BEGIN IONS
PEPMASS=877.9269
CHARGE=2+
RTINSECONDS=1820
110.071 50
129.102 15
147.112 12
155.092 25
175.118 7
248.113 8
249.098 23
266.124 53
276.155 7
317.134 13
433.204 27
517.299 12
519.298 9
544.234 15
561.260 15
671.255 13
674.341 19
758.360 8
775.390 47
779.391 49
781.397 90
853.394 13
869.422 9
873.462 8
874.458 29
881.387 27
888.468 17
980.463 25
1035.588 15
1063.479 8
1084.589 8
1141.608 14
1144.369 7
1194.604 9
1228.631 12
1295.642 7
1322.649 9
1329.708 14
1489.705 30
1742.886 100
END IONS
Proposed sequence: HQC(+57.02)TSGPIVTLQGNDK - near certain, 99%
Modified residues: carbamidomethylation on C3 | Molecular formula: C72H119N23O26S | Calculated monoisotopic mass: 1753.8417 Da | Bonds covered: 11 of 15 | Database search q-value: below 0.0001 | Protein match: Synaptopodin-2 (Synpo2, Q91YE8) | Protein positions: 202-217 | Observed mass: 1753.839 Da | Order not fixed by the main ion series: H1-Q2, P7-I8, G13-D15
Fragment ions: 147.112 y1, 433.204 y4, 561.260 y5, 674.341 y6, 775.390 y7, 874.458 y8, 1084.589 y10, 1141.608 y11, 1228.631 y12, 1329.708 y13, 1489.705 y14, 266.124 b2, 671.255 b6, 881.387 b8, 980.463 b9, 1194.604 b11, 1322.649 b12, 129.102 y1-H2O, 544.234 y5-NH3, 758.360 y7-NH3, 248.113 b2-H2O, 249.098 b2-NH3, 1063.479 b10-H2O, 853.394 a8, 869.422 parent-NH3²⁺, 110.071 imm. H

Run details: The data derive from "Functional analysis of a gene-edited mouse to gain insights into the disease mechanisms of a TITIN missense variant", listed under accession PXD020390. The sample was sourced from Mus musculus. The sample was digested using trypsin. Measured on Q Exactive.